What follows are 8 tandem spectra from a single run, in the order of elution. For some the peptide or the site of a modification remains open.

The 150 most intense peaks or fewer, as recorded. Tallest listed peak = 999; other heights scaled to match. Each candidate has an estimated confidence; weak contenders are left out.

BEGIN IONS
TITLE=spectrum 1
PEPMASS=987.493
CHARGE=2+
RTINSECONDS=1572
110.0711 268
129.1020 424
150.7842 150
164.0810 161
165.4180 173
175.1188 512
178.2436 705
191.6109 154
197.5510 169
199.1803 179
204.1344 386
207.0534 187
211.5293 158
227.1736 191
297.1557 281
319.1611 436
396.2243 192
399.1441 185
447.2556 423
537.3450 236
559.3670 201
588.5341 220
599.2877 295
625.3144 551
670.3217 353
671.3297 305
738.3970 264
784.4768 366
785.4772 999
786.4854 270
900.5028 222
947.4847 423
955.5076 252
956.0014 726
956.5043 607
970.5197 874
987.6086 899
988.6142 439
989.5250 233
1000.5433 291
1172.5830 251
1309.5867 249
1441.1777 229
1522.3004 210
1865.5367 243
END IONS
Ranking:
#1 IITC(cam)HIGN(deam)GASM(ox)AAIKDGK (prob. 0.80)
Matched peaks: 110.0711: imm(H); 129.1020: y1-H2O; 199.1803: a2; 204.1344: y2; 227.1736: b2; 319.1611: y3; 399.1441: internal-TC(cam)H; 447.2556: y4; 625.3144: b5; 738.3970: b6; 1000.5433: y11-CH4SO; 1172.5830: y13-CH4SO

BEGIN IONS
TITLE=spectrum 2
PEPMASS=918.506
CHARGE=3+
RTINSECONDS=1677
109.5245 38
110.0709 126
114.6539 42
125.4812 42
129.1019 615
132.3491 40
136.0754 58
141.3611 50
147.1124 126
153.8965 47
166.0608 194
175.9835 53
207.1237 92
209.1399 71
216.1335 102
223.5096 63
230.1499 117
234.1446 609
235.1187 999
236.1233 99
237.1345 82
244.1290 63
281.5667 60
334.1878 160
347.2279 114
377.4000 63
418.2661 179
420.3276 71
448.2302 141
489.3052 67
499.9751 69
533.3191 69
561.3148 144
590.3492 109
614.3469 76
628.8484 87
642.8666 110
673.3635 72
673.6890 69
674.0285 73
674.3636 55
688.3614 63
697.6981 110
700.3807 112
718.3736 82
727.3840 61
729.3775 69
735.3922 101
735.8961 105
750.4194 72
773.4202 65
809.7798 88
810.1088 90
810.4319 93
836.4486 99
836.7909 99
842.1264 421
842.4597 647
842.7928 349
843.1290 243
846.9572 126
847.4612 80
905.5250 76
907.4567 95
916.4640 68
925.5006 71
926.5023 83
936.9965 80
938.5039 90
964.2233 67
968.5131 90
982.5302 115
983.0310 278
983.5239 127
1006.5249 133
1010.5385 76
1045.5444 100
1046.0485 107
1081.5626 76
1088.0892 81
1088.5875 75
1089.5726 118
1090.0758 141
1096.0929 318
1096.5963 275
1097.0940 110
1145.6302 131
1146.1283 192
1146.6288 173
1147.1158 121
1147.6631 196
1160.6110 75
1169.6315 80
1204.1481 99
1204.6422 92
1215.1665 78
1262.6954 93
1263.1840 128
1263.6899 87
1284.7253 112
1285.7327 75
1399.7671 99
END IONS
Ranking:
#1 TKPHVNIGTIGHVDHGK(cam)TTLTAAISK (prob. 0.70)
Matched peaks: 110.0709: imm(H); 129.1019: y1-H2O; 147.1124: y1; 216.1335: y2-H2O; 230.1499: b2; 234.1446: y2; 244.1290: internal-TAA; 334.1878: internal-PHV; 347.2279: y3; 418.2661: y4; 448.2302: internal-PHVN; 489.3052: y5; 561.3148: internal-PHVNI; 590.3492: y6; 642.8666: y12++; 700.3807: y13++; 735.3922: b14++; 735.8961: b14++ isotope; 773.4202: b7-NH3; 809.7798: y23+++; 810.1088: y23+++ isotope; 842.1264: y24+++; 842.4597: y24+++ isotope; 842.7928: y24+++ 2nd isotope; 843.1290: y24+++ 3rd isotope; 846.9572: y16++; 847.4612: y16++ isotope; 905.5250: y9; 982.5302: y19++; 1096.0929: y21++; 1096.5963: y21++ isotope; 1097.0940: y21++ 2nd isotope; 1145.6302: y22++; 1146.1283: y22++ isotope; 1146.6288: y22++ 2nd isotope; 1147.6631: y11; 1204.1481: b23++; 1204.6422: b23++ isotope; 1262.6954: y24++; 1284.7253: y12; 1285.7327: y12 isotope; 1399.7671: y13

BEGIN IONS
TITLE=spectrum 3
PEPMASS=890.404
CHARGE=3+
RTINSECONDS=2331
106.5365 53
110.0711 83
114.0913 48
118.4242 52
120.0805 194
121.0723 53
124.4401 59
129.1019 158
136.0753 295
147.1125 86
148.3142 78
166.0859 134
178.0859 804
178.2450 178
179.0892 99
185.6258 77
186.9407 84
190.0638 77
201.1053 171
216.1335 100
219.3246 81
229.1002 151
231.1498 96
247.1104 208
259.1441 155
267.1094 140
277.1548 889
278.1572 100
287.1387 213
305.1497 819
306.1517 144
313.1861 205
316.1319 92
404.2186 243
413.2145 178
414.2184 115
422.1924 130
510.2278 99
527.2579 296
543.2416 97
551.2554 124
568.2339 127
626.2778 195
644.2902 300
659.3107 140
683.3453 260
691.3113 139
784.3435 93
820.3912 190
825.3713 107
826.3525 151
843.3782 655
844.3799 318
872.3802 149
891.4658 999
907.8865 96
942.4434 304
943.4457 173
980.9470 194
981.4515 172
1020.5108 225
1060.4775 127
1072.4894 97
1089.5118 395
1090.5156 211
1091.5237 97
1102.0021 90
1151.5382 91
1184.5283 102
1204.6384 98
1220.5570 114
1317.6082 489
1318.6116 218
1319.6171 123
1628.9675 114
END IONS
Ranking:
#1 (ac)-YVVM(ox)SAPSKDDTPMFVC(cam)GVNHEK (prob. 0.90)
Matched peaks: 110.0711: imm(H); 120.0805: imm(F); 129.1019: y1-H2O; 136.0753: imm(Y); 147.1125: y1; 178.0859: a1; 179.0892: a1 isotope; 201.1053: internal-PM-CO; 216.1335: internal-SK; 229.1002: internal-PM; 247.1104: internal-VM(ox); 267.1094: internal-HE; 277.1548: a2; 278.1572: a2 isotope; 287.1387: b2-H2O; 305.1497: b2; 306.1517: b2 isotope; 313.1861: internal-PSK; 404.2186: b3; 413.2145: y3; 422.1924: y7++; 510.2278: y4-NH3; 527.2579: y4; 543.2416: internal-PSKDD; 551.2554: b4; 626.2778: b11++; 644.2902: internal-PSKDDT; 659.3107: y11++; 683.3453: y6; 691.3113: b6-H2O; 825.3713: y7-H2O; 826.3525: y7-NH3; 843.3782: y7; 844.3799: y7 isotope; 942.4434: y8; 943.4457: y8 isotope; 980.9470: y17++; 981.4515: y17++ isotope; 1072.4894: y9-NH3; 1089.5118: y9; 1090.5156: y9 isotope; 1091.5237: y9 2nd isotope; 1220.5570: y10; 1317.6082: y11; 1318.6116: y11 isotope; 1319.6171: y11 2nd isotope

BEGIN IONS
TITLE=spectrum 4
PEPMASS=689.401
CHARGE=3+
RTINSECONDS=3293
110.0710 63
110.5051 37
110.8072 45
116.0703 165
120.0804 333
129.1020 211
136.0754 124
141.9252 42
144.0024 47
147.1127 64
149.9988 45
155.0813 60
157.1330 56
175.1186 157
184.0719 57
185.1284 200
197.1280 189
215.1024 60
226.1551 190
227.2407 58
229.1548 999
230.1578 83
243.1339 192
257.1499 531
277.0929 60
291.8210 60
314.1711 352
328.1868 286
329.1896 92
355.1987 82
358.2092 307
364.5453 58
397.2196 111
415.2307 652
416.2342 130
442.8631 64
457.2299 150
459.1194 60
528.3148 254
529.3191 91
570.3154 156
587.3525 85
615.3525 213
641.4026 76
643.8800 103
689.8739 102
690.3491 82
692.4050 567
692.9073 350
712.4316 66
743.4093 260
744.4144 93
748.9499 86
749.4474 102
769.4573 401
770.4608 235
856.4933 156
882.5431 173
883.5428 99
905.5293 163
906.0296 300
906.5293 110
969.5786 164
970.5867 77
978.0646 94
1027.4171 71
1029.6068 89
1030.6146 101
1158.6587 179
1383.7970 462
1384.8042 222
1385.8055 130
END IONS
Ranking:
#1 IE(me)ALEIPKEFIGAIIGPGGK (prob. 0.85)
Matched peaks: 120.0804: imm(F); 129.1020: y1-H2O; 147.1127: y1; 155.0813: internal-GP; 157.1330: internal-AL-CO; 185.1284: internal-AL; 215.1024: internal-E(me)A; 226.1551: internal-PK; 229.1548: a2; 230.1578: a2 isotope; 243.1339: internal-LE; 257.1499: b2; 314.1711: internal-ALE; 328.1868: b3; 329.1896: b3 isotope; 355.1987: internal-PKE; 358.2092: y4; 415.2307: y5; 416.2342: y5 isotope; 457.2299: internal-E(me)ALE; 528.3148: y6; 529.3191: y6 isotope; 570.3154: b5; 615.3525: internal-PKEFI; 641.4026: y7; 643.8800: y13++; 692.4050: y14++; 692.9073: y14++ isotope; 712.4316: y8; 748.9499: y15++; 749.4474: y15++ isotope; 769.4573: y9; 770.4608: y9 isotope; 882.5431: y10; 883.5428: y10 isotope; 905.5293: y18++; 906.0296: y18++ isotope; 906.5293: y18++ 2nd isotope; 1029.6068: y11; 1030.6146: y11 isotope; 1158.6587: y12; 1383.7970: y14; 1384.8042: y14 isotope; 1385.8055: y14 2nd isotope

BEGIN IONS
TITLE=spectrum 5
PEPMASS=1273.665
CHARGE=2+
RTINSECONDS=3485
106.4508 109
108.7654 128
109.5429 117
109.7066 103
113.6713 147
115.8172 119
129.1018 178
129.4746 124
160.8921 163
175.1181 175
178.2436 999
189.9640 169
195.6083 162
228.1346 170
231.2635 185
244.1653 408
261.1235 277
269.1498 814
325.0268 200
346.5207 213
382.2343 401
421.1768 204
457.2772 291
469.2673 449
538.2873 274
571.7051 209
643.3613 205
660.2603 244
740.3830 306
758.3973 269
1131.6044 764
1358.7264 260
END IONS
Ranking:
#1 (+26)-IELSSTTSTEINLPYITAEGGVPK (prob. 0.40)
Matched peaks: 129.1018: y1-H2O; 228.1346: internal-IN; 244.1653: y2; 261.1235: internal-PY; 269.1498: b2; 382.2343: b3; 457.2772: y5; 469.2673: b4; 538.2873: b5-H2O; 740.3830: b7-H2O; 758.3973: b7; 1131.6044: y11; 1358.7264: y13

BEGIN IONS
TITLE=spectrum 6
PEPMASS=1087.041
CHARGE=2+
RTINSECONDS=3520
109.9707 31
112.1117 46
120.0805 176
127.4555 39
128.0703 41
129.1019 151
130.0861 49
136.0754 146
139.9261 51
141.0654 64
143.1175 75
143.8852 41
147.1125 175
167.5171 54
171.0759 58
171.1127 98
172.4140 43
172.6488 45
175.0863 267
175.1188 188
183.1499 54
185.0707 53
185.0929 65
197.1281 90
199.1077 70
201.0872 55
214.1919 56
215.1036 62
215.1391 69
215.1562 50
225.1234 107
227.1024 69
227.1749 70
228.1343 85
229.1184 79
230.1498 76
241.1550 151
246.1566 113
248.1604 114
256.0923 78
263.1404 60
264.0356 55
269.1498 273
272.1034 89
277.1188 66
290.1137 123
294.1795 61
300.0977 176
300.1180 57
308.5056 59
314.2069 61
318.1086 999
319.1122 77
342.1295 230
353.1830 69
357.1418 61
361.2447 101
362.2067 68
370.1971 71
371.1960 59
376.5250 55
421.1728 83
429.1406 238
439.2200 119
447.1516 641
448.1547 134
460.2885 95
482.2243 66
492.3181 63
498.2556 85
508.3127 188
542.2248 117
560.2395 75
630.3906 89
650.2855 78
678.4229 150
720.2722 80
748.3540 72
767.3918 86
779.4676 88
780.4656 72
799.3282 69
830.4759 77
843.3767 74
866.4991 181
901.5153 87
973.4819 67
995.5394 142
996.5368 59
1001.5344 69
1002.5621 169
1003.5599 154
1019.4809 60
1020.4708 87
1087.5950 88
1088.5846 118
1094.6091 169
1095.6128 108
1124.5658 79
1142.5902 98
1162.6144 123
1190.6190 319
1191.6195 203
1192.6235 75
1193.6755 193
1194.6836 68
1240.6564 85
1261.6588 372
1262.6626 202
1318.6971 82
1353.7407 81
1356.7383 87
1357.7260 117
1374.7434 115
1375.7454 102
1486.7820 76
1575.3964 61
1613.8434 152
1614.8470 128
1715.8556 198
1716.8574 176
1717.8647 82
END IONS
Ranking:
#1 W(ox)DEIGAEYVVESTGLFLTK (prob. 0.75)
Matched peaks: 120.0805: imm(F); 129.1019: y1-H2O; 130.0861: y1-NH3; 136.0754: imm(Y); 143.1175: internal-IG-CO; 147.1125: y1; 171.1127: internal-IG; 175.0863: a1; 197.1281: internal-LT-H2O; 201.0872: internal-AE; 215.1391: internal-LT; 229.1184: internal-VE; 230.1498: y2-H2O; 248.1604: y2; 263.1404: internal-YV; 290.1137: a2; 300.0977: b2-H2O; 318.1086: b2; 319.1122: b2 isotope; 361.2447: y3; 362.2067: internal-YVV; 421.1728: internal-GAEY; 429.1406: b3-H2O; 447.1516: b3; 448.1547: b3 isotope; 508.3127: y4; 542.2248: b4-H2O; 560.2395: b4; 678.4229: y6; 779.4676: y7; 780.4656: y7 isotope; 799.3282: b7-H2O; 866.4991: y8; 995.5394: y9; 996.5368: y9 isotope; 1094.6091: y10; 1095.6128: y10 isotope; 1193.6755: y11; 1194.6836: y11 isotope; 1356.7383: y12; 1613.8434: y15; 1614.8470: y15 isotope

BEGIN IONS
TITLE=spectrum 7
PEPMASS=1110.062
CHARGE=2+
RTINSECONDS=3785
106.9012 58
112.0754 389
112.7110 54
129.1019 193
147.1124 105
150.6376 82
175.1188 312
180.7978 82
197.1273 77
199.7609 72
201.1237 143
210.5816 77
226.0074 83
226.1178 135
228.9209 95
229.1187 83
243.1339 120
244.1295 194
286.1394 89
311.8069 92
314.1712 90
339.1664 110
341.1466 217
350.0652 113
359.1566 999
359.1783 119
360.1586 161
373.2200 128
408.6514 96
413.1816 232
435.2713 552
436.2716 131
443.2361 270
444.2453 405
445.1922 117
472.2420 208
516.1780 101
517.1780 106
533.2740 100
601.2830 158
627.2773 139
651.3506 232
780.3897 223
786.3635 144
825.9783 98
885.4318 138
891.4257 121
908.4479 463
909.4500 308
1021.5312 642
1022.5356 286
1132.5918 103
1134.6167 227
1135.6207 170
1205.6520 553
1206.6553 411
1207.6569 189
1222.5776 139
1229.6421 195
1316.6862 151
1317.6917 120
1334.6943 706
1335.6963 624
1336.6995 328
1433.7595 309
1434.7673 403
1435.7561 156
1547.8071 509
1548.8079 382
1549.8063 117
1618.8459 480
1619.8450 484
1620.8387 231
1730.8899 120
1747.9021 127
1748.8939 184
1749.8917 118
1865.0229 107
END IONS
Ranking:
#1 K(fo)SDLEANVEALIQETDFLR (prob. 0.80)
#2 (fo)-KSDLEANVEALIQETDFLR (prob. 0.10)
Matched peaks, taking the likeliest candidate: 129.1019: a1; 175.1188: y1; 201.1237: internal-DL-CO; 226.1178: b2-H2O; 229.1187: internal-DL; 243.1339: internal-LE; 244.1295: b2; 314.1712: internal-LEA; 341.1466: b3-H2O; 359.1566: b3; 360.1586: b3 isotope; 435.2713: y3; 436.2716: y3 isotope; 444.2453: a4; 445.1922: internal-SDLE; 472.2420: b4; 533.2740: y4-NH3; 601.2830: b5; 651.3506: y5; 780.3897: y6; 786.3635: b7; 885.4318: b8; 891.4257: y7-NH3; 908.4479: y7; 909.4500: y7 isotope; 1021.5312: y8; 1022.5356: y8 isotope; 1134.6167: y9; 1135.6207: y9 isotope; 1205.6520: y10; 1206.6553: y10 isotope; 1207.6569: y10 2nd isotope; 1316.6862: y11-H2O; 1317.6917: y11-H2O isotope; 1334.6943: y11; 1335.6963: y11 isotope; 1336.6995: y11 2nd isotope; 1433.7595: y12; 1434.7673: y12 isotope; 1547.8071: y13; 1548.8079: y13 isotope; 1549.8063: y13 2nd isotope; 1618.8459: y14; 1619.8450: y14 isotope; 1620.8387: y14 2nd isotope; 1747.9021: y15; 1748.8939: y15 isotope; 1749.8917: y15 2nd isotope

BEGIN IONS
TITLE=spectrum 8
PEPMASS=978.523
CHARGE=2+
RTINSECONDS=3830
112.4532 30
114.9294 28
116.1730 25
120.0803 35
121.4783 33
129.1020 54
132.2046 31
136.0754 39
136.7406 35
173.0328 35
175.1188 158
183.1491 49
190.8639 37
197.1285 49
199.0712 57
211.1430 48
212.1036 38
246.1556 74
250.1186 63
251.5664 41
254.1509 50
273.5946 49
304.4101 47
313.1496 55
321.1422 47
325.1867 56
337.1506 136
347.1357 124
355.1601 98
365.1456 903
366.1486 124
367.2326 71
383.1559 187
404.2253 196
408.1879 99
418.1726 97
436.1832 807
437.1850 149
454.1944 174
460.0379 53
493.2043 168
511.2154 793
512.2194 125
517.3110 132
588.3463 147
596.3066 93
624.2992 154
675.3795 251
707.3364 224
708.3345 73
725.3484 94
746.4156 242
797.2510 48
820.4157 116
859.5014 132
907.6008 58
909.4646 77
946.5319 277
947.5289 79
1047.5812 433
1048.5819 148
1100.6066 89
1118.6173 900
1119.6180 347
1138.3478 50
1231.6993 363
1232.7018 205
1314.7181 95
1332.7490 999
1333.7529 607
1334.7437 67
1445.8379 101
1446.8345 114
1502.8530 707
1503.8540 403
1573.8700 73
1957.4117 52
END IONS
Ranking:
#1 (+26)-DGPSAGITIATSIASALTQR (prob. 0.90)
Matched peaks: 175.1188: y1; 199.0712: b2; 313.1496: internal-GPSA; 355.1601: a4; 365.1456: b4-H2O; 366.1486: b4-H2O isotope; 383.1559: b4; 404.2253: y3; 436.1832: b5-H2O; 437.1850: b5-H2O isotope; 454.1944: b5; 493.2043: b6-H2O; 511.2154: b6; 512.2194: b6 isotope; 517.3110: y4; 588.3463: y5; 596.3066: a7; 624.2992: b7; 675.3795: y6; 707.3364: b8-H2O; 708.3345: b8-H2O isotope; 725.3484: b8; 746.4156: y7; 820.4157: b9-H2O; 859.5014: y8; 909.4646: b10; 946.5319: y9; 947.5289: y9 isotope; 1047.5812: y10; 1048.5819: y10 isotope; 1100.6066: y11-H2O; 1118.6173: y11; 1119.6180: y11 isotope; 1231.6993: y12; 1232.7018: y12 isotope; 1332.7490: y13; 1333.7529: y13 isotope; 1445.8379: y14; 1446.8345: y14 isotope; 1502.8530: y15; 1503.8540: y15 isotope

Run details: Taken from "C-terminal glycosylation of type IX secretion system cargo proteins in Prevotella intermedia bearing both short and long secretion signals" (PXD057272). The sample was taken from Prevotella intermedia ATCC 25611 = DSM 20706. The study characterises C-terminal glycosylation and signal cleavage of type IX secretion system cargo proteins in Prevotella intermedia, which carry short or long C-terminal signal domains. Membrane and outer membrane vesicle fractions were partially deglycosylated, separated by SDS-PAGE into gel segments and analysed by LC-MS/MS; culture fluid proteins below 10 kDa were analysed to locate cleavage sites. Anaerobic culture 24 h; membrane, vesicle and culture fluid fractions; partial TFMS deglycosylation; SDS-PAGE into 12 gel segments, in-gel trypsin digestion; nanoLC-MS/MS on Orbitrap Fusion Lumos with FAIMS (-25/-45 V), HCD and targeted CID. Sample conditions: strain: ATCC 25611; medium: brain-heart infusion and tryptic soy broth with hemin, vitamin K and cysteine; time: 24 h growth. For digestion, trypsin was used. Run on Orbitrap Fusion Lumos.